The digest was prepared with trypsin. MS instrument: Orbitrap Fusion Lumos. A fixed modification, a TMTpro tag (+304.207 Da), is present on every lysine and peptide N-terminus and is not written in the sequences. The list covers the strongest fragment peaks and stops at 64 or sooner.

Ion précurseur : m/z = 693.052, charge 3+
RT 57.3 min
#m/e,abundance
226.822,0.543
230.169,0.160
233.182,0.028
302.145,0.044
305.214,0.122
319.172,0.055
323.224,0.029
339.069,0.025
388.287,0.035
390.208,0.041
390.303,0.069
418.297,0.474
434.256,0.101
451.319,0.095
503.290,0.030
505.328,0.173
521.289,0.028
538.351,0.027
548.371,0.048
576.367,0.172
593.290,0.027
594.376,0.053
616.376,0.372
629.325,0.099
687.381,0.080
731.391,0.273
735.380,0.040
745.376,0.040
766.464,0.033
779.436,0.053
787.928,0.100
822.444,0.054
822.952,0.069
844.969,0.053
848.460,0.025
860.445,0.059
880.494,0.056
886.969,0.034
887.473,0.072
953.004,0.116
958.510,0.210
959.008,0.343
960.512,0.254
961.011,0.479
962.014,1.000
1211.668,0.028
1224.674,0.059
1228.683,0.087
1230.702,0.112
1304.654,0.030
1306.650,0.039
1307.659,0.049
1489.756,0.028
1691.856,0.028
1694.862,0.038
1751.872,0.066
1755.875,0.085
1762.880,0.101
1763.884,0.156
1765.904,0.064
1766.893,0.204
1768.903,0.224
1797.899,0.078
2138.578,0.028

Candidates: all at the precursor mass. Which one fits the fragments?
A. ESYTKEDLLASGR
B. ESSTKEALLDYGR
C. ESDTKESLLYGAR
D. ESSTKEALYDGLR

A
Counting the matched b and y ions gives 9 for A, 3 for B, 4 for C and 3 for D.

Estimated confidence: firm, 99%
Assignments: 302.145 -> y3-NH3; 305.214 -> tag ion; 319.172 -> y3; 390.208 -> y4; 434.256 -> b1; 503.290 -> y5; 521.289 -> b2; 616.376 -> y6; 687.381 -> p-NH3^3; 787.928 -> b8^2; 822.444 -> y12^2; 822.952 -> y12^2 13C; 860.445 -> y8